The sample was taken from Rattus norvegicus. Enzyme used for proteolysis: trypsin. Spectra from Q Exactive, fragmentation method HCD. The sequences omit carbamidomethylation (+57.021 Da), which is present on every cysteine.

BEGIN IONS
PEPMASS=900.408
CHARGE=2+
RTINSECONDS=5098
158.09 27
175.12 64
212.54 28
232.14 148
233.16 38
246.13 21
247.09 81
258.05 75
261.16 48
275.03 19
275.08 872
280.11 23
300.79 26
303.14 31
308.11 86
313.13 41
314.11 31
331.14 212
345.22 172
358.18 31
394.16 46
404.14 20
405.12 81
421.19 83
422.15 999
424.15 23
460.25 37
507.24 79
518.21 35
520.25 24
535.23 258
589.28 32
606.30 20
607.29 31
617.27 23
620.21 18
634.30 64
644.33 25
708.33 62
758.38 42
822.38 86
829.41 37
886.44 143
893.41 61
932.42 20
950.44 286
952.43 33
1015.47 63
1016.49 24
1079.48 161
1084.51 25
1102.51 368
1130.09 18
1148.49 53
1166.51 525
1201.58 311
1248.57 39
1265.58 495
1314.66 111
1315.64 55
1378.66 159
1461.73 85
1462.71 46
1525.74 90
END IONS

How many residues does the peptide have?
16 residues.

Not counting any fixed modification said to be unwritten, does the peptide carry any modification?
Yes, the peptide is modified: oxidation on M12.

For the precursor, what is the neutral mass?
With 1.00728 as the proton mass, (m/z − 1.00728) × 2 = 1798.801 Da.

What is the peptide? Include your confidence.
{"NCFIVSEGANTM(+15.99)DIGR": "99%"}

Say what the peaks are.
[(422.15, "b3"), (275.08, "b2"), (1166.51, "y11"), (1265.58, "y12"), (1102.51, "y11-CH4SO"), (1201.58, "y12-CH4SO"), (950.44, "y9"), (535.23, "b4"), (345.22, "y3"), (1079.48, "y10"), (1378.66, "y13"), (232.14, "y2"), (886.44, "y9-CH4SO"), (1314.66, "y13-CH4SO"), (1525.74, "y14"), (308.11, "int. CF"), (822.38, "y7"), (1461.73, "y14-CH4SO"), (421.19, "int. CFI"), (405.12, "b3-NH3"), (247.09, "a2"), (507.24, "a4"), (258.05, "b2-NH3"), (175.12, "y1"), (634.30, "b5"), (708.33, "y6"), (893.41, "y8"), (1148.49, "y11-H2O"), (261.16, "int. FI"), (394.16, "a3"), (758.38, "y7-CH4SO"), (233.16, "int. FI-CO"), (829.41, "y8-CH4SO"), (460.25, "y4"), (518.21, "b4-NH3"), (589.28, "y5-H2O"), (607.29, "y5"), (158.09, "y1-NH3"), (644.33, "y6-CH4SO"), (520.25, "int. CFIV"), (617.27, "b5-NH3"), (280.11, "int. CF-CO"), (932.42, "y9-H2O"), (404.14, "b3-H2O")]